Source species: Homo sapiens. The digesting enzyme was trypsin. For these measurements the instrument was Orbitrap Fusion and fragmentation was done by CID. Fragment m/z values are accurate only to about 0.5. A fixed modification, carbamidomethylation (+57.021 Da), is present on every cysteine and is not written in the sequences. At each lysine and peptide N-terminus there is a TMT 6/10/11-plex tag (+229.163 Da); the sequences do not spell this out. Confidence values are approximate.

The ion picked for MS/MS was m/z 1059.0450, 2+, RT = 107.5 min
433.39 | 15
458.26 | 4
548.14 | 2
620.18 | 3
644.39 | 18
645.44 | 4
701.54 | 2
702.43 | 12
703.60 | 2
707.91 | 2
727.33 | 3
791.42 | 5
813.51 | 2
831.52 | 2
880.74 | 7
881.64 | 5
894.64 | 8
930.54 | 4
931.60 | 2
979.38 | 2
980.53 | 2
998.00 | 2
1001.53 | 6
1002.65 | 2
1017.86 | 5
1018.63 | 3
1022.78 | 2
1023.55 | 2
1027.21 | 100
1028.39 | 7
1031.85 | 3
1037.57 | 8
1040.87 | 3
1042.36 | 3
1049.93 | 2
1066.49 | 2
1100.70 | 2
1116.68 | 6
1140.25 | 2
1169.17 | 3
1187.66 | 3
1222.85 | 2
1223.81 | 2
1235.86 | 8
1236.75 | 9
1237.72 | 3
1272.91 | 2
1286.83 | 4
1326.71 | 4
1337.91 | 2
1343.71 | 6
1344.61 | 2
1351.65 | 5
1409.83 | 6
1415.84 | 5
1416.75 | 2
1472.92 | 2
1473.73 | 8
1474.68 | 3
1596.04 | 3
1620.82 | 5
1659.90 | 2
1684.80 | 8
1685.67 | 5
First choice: LDADM[Oxidation]PEVAVEGPN[Deamidated]GK 0.99
Mods: oxidation on M5 and deamidation on N14; Elemental formula: C85[13C]8H151N19[15N]2O32S; Monoisotopic mass: 2116.0764 Da; Mass error: -0.4 ppm; Explained intensity: 35%; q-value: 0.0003; Organism: Homo sapiens; Precursor neutral mass: 2116.075 Da; Order not fixed by the main ion series: L1-D2, A3-D4, P6-E7, P13-N14, G15-K16
Peak assignments: 433.39: y2, 458.26: b2, 644.39: b4, 645.44: y4, 702.43: y5, 703.60: y5 isotope, 791.42: b5, 813.51: y6-H2O, 831.52: y6, 930.54: y7, 931.60: y7 isotope, 1001.53: y8, 1002.65: y8 isotope, 1100.70: y9, 1116.68: b8, 1187.66: b9, 1286.83: b10, 1326.71: y11, 1415.84: b11, 1416.75: b11 isotope, 1473.73: y12, 1474.68: y12 isotope, 1684.80: b14, 1685.67: b14 isotope